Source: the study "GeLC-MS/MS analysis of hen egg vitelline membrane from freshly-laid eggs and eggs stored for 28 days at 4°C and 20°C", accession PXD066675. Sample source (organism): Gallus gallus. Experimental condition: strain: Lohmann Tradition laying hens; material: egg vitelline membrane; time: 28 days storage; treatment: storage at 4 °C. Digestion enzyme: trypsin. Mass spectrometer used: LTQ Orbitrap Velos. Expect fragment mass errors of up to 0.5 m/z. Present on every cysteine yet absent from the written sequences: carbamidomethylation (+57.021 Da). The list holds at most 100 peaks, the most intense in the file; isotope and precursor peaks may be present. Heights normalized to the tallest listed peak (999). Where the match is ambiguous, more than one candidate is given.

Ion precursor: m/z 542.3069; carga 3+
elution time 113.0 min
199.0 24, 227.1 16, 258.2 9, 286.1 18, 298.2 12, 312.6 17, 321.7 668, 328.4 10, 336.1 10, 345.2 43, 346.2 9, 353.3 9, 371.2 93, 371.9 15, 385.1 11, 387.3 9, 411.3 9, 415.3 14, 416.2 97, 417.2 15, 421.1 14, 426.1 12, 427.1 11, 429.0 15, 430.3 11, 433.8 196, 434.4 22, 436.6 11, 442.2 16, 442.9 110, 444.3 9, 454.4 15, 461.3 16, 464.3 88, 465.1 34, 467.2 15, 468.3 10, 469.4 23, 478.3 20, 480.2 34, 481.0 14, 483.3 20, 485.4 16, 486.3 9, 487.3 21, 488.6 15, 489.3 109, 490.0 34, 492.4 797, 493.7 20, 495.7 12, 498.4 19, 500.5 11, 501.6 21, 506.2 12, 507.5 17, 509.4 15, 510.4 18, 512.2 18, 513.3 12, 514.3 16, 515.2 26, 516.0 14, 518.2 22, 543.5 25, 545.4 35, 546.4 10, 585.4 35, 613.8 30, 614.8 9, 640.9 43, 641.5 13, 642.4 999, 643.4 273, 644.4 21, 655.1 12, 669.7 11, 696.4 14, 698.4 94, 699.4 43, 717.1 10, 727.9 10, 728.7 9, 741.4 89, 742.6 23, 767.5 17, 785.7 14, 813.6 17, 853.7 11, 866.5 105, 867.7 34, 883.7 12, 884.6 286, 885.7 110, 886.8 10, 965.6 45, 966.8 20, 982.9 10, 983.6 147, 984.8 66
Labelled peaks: 345.2 (y3), 416.2 (y4), 545.4 (y5), 642.4 (y6), 321.7 (y6 2+), 741.4 (y7), 464.3 (y9 2+), 613.8 (y11 2+), 585.4 (b5), 698.4 (b6), 884.6 (b8), 442.9 (b8 2+), 983.6 (b9), 492.4 (b9 2+), 640.9 (b12 2+), 866.5 (b8-H2O), 433.8 (b8-H2O 2+), 965.6 (b9-H2O), 371.2 (y7 2+ or a4), 417.2 (y4 isotope), 546.4 (y5 isotope), 643.4 (y6 isotope), 699.4 (b6 isotope), 742.6 (y7 isotope), 867.7 (b8-H2O isotope), 885.7 (b8 isotope), 966.8 (b9-H2O isotope), 984.8 (b9 isotope)
Proposed peptide: VADLWLSVVPEAGLR
Certainty: near certain
Theoretical neutral mass: 1623.8984 Da
Precursor mass error: +0.3 ppm
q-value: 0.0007
Protein's organism: Gallus gallus
Order not shown by the fragments: V1-L4, S7-V8, G13-R15